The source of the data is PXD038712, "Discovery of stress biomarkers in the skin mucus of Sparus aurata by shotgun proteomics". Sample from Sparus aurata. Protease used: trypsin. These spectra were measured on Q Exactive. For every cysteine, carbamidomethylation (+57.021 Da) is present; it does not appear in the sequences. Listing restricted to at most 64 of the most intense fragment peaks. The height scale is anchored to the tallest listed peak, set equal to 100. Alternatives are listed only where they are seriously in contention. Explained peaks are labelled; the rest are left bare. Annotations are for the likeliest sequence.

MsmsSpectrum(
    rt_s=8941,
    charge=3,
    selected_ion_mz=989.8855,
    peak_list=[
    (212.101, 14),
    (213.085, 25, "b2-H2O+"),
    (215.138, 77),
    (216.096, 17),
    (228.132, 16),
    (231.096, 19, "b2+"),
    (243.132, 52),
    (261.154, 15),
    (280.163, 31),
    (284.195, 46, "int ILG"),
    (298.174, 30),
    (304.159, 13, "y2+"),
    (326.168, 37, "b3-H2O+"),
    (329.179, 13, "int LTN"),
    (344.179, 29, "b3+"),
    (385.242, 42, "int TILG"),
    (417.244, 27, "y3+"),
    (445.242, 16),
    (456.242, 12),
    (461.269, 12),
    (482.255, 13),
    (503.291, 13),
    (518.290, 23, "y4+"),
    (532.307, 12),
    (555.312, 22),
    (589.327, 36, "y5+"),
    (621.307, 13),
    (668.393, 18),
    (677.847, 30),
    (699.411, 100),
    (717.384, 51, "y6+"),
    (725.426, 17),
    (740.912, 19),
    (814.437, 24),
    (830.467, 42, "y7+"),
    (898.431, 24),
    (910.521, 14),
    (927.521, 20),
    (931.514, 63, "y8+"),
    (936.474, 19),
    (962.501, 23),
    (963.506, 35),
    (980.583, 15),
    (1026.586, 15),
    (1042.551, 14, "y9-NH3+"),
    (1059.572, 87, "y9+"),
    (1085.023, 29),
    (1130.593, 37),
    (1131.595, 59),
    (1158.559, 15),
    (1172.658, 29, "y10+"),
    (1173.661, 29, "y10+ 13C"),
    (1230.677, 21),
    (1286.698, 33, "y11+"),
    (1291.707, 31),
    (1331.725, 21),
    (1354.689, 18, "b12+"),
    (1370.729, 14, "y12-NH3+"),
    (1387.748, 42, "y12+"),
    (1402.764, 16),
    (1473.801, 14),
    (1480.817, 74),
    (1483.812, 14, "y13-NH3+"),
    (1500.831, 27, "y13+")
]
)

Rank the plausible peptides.
#1 ETILGQQQTQNLLLTNLQTIQATLER [0.90]